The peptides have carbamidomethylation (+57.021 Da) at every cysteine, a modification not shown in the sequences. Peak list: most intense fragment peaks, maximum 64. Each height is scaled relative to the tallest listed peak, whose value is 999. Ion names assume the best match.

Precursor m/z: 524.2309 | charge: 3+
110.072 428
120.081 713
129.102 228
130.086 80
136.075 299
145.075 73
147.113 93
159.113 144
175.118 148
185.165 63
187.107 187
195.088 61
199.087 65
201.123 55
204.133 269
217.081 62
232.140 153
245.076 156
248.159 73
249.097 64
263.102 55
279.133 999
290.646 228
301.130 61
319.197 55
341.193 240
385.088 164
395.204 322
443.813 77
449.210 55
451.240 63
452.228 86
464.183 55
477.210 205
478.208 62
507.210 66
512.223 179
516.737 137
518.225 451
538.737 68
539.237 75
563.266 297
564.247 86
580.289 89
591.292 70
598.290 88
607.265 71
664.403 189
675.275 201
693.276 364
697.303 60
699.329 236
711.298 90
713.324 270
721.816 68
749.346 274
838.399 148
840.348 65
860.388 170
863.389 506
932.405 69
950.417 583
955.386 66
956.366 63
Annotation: y1 +K = 147.11, y2 +G = 204.13, y3 +H = 341.19, y5 +EQ = 598.29, y6 +D = 713.32, y7 +F = 860.39, y9++ +SE = 538.74, y10++ +H = 607.27, b2 +ED = 245.08, b6 = 711.30, y1-H2O = 129.10, y1-NH3 = 130.09, y2-NH3 = 187.11, y4-H2O = 451.24, y4-NH3 = 452.23, y5-H2O = 580.29, y5-H2O++ = 290.65, b4-H2O = 477.21, b5-H2O = 564.25, b6-H2O = 693.28, b7-H2O = 840.35, b8-H2O = 955.39, b11-H2O++ = 675.28, a2 = 217.08, p-H2O+++ = 518.23, int. HG = 195.09, int. FD = 263.10, imm(H) = 110.07, imm(F) = 120.08, y9++ isotope = 539.24
Candidates:
1) EDLHSEFDEQHGK [high, 99%]
PTMs: none | Calculated monoisotopic mass: 1569.6696 Da | Mass error: +0.8 ppm | Share of listed intensity explained: 47%

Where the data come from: Biological source: Homo sapiens. Conditions of this sample: material: peripheral blood mononuclear cell nuclear extract; treatment: none (nuclear proteome); extract: nuclear extract, FASP digest; method: label-free, SAX fractionation; fraction: SAX pH 5. Fragment ions were generated by HCD.